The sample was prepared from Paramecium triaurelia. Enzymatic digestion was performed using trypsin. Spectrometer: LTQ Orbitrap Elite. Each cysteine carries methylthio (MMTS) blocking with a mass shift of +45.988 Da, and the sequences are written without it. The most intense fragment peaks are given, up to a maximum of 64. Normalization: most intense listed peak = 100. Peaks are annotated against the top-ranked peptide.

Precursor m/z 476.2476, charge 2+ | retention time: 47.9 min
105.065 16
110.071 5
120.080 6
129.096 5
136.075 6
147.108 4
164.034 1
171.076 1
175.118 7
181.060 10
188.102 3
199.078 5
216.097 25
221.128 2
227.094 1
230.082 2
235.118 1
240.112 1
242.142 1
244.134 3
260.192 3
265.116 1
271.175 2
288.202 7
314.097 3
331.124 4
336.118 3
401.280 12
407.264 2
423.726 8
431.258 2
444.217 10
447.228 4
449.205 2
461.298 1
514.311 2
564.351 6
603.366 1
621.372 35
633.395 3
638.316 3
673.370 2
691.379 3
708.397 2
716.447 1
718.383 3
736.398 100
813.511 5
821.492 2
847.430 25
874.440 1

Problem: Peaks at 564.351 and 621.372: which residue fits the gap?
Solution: The gap equals 57.021 and corresponds to glycine (G), which has a residue mass of 57.021.

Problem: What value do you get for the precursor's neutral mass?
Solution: Take the m/z, subtract 1.00728, multiply what remains by 2, and you get 950.481 Da.

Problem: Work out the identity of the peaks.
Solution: y6 at 736.398, y5 at 621.372, y7-NH3 at 847.430, b2 at 216.097, y7-H2O²⁺ at 423.726, y1 at 175.118, y2 at 288.202, y4 at 564.351, immonium Y at 136.075, b3 at 331.124, b3-NH3 at 314.097, int(DGY) at 336.118, y6-H2O at 718.383, a2 at 188.102, int(DGYI) at 449.205, y2-NH3 at 271.175

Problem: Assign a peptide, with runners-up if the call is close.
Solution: SQDGYILR
Confidence: 99%

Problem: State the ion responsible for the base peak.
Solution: Ion: y6. m/z: 736.398. Corresponds to the last 6 residues (DGYILR), charge 1+.